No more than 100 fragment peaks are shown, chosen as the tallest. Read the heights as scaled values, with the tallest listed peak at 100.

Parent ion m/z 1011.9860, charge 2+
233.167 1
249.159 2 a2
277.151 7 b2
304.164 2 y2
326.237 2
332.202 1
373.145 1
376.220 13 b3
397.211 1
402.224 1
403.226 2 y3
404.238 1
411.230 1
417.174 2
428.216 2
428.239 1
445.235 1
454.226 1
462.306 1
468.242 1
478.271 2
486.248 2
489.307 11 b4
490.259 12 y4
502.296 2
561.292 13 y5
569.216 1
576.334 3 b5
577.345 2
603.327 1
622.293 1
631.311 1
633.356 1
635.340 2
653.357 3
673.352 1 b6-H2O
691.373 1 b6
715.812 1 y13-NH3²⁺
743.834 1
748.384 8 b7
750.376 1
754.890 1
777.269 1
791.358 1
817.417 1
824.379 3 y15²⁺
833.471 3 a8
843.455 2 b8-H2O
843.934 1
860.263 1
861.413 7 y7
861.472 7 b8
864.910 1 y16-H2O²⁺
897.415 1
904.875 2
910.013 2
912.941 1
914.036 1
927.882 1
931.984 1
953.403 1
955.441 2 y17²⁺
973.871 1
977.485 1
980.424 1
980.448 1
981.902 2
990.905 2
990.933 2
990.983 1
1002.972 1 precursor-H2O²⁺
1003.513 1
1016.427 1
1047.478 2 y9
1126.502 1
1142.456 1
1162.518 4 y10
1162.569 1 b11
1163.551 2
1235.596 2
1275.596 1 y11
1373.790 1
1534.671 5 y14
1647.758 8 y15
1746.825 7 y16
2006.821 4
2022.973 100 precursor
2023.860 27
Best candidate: IYVLSDGIDGENWASVER, 99%
Molecular formula: C89H135N23O31; Calculated monoisotopic mass: 2021.9694 Da; Mass error: -5.9 ppm; Matched intensity: 67%; Bonds covered: 14 of 17; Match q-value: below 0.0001; Order taken from the database: G10-E11, N12-W13, E17-R18

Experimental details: The sample was sourced from Akkermansia muciniphila ATCC BAA-835. Sample details: strain: ATCC BAA-835; treatment: monoculture; medium: BHI base medium; material: cell pellet; time: 24 h. Digestion: trypsin. Instrument = timsTOF Pro.